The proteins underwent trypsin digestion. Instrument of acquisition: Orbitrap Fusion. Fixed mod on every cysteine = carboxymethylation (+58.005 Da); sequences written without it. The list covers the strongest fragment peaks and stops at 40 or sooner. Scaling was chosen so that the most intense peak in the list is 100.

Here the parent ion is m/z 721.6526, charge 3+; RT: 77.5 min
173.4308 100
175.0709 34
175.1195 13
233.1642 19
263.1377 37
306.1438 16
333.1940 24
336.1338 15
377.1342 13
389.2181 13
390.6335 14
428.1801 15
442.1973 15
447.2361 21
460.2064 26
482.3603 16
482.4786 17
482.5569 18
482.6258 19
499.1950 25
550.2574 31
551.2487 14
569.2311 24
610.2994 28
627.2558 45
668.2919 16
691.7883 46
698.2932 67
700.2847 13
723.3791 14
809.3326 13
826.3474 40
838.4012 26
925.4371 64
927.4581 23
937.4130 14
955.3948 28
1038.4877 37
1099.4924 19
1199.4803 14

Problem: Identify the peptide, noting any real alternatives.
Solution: {"FIQQTYPSGGEEQAQYCR": 0.99}

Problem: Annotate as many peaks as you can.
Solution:
y1: 175.12
a2: 233.16
y2: 336.13
b3: 389.22
int PSGGE: 428.18
y3: 499.20
y4: 627.26
y12^2: 691.79
y5: 698.29
y6-17: 809.33
y6: 826.35
y7: 955.39

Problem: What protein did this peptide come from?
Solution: Programmed cell death 6-interacting protein (Pdcd6ip, Q9WU78), residues 24 to 41.

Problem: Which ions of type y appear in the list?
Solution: y1, y2, y3, y4, y5, y6, y7 and y12.

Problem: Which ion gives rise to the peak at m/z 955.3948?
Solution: The annotation at m/z 955.3948 is y7, which stands for the last 7 residues (EQAQYCR), charge 1+.

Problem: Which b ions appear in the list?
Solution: b3.